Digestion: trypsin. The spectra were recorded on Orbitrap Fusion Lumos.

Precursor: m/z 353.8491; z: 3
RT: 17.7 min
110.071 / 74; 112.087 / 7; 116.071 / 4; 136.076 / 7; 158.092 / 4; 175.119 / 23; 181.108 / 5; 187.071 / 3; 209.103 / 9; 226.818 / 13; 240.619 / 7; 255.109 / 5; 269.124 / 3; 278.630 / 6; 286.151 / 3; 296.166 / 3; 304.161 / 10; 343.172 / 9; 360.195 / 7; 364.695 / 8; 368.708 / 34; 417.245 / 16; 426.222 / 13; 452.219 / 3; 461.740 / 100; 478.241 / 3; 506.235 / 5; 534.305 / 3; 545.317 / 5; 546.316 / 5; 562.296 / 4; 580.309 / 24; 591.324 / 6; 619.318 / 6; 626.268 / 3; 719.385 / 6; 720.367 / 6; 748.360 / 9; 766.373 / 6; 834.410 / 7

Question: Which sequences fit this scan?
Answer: HADRYIER (secure)

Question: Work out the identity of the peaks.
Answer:
110.071 → Imm-H
112.087 → Imm-R-NH3
136.076 → Imm-Y
158.092 → y1-NH3
175.119 → y1
181.108 → a2
187.071 → AD internal
209.103 → b2
240.619 → b4++
286.151 → y2-H2O
304.161 → y2
343.172 → ADR internal
360.195 → y5-NH3++
368.708 → y5++
417.245 → y3
426.222 → y6++
461.740 → y7++
506.235 → ADRY internal
562.296 → y4-H2O
580.309 → y4
626.268 → b5-NH3
719.385 → y5-NH3
834.410 → y6-NH3

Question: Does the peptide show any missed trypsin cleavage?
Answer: 1 in total, after R4.

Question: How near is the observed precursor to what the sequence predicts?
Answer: Calculated m/z 353.8492 implies an error of -0.3 ppm.